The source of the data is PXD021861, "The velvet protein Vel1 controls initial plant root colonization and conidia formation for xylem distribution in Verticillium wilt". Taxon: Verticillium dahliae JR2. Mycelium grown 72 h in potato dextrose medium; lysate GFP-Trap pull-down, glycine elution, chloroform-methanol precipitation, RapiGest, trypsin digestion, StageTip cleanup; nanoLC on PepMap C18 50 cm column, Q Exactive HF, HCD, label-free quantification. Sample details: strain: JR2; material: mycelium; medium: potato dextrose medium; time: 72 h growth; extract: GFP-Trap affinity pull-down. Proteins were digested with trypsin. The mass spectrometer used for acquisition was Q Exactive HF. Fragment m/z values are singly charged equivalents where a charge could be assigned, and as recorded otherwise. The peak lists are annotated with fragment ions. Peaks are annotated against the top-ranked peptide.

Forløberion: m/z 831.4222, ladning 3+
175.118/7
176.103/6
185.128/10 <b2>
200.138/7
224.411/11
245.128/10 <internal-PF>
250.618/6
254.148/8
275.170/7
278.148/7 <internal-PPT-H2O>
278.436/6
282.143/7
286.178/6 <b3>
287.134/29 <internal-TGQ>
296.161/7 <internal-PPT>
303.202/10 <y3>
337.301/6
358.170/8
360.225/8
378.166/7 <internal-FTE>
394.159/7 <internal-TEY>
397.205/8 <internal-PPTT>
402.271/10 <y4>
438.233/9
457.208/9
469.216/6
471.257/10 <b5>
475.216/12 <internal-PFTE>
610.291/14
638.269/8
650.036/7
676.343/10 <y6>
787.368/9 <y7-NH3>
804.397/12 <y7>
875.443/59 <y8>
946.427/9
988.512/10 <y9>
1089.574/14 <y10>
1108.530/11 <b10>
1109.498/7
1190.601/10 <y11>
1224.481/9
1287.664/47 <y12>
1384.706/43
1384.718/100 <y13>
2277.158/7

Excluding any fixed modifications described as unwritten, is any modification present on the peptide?
Yes. What should be reported: carbamidomethylation on C19.

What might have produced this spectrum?
AITGQPFTEYPPTTLAQNC[Carbamidomethyl]VGVK
Conf.: 99%

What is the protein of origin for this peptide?
Pyrimidine-specific carbamoyl phosphate synthase-aspartate carbamoyl transferase (BJF96_g2383, A0AA44WM57), residues 1297 to 1319 (other genes whose proteins hold it: 1).

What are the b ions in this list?
b2, b3, b5 and b10.